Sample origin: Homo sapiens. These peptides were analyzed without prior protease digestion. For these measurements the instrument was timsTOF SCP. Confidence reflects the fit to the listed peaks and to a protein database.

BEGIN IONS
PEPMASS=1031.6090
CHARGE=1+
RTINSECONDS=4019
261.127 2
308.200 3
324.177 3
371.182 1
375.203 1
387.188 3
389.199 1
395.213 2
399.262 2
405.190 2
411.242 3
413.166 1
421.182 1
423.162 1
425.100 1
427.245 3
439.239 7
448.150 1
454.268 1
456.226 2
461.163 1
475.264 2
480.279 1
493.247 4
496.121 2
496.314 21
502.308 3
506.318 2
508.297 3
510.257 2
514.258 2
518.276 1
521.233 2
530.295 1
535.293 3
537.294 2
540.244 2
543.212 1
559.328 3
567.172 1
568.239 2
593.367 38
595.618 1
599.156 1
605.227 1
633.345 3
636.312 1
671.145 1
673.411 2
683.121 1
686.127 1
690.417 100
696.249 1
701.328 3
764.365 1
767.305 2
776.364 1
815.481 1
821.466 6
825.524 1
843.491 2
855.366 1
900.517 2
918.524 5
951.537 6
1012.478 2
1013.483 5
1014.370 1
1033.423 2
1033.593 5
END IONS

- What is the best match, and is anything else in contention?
  * IPMPPPPLGL - probable

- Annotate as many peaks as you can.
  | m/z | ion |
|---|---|
| 308.200 | int PPL |
| 399.262 | y4 |
| 411.242 | a4 |
| 439.239 | b4 |
| 496.314 | y5 |
| 502.308 | int PPPPL |
| 518.276 | b5-H2O |
| 559.328 | int PPPPLG |
| 593.367 | y6 |
| 633.345 | b6 |
| 690.417 | y7 |
| 815.481 | a8 |
| 821.466 | y8 |
| 843.491 | b8 |
| 900.517 | b9 |
| 918.524 | y9 |

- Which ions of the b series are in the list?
  b4, b6, b8 and b9.

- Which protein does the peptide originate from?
  Splicing factor 3B subunit 2 (SF3B2, Q13435), residues 90 to 99.